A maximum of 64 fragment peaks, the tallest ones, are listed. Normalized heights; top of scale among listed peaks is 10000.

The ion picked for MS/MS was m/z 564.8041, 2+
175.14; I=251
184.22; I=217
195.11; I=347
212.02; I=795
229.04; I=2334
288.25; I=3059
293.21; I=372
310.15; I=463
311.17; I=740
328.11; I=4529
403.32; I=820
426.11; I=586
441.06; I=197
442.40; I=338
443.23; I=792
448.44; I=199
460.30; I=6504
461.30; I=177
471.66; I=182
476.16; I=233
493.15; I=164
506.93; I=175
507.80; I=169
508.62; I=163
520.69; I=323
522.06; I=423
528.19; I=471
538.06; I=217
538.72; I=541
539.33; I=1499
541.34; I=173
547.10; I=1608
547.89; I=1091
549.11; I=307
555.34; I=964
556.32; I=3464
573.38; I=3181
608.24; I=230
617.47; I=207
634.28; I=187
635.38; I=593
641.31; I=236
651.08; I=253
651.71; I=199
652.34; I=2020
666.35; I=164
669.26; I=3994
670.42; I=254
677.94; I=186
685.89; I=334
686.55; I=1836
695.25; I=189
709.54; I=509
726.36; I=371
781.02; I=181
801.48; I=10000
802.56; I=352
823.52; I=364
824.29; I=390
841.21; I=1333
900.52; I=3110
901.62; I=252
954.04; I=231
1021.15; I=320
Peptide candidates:
1) NNVDILGDLR 99%
PTMs: none
Elemental formula: C47H81N15O17
Monoisotopic mass: 1127.5935 Da
Precursor mass error: +0.1 ppm
Share of listed intensity explained: 73%
Cleavages seen: 8 of 9
Protein's organism: Nephila pilipes
Measured neutral mass: 1127.594 Da
Peptide ends: one end was not made by the enzyme
Marked peaks:
mz,ion
175.14,y1
288.25,y2
403.32,y3
460.30,y4
573.38,y5
686.55,y6
801.48,y7
900.52,y8
229.04,b2
328.11,b3
669.26,b6
726.36,b7
555.34,y5-18
212.02,b2-17
310.15,b3-18
311.17,b3-17
426.11,b4-17
539.33,b5-17
652.34,b6-17
823.52,b8-18
461.30,y4+i
670.42,b6+i
802.56,y7+i
901.62,y8+i

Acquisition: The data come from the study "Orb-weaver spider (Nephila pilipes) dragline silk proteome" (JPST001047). Sample source (organism): Nephila pilipes. Enzyme used for proteolysis: trypsin. The instrument was LTQ Orbitrap. Low-resolution MS/MS; allow 0.5 m/z on fragment masses.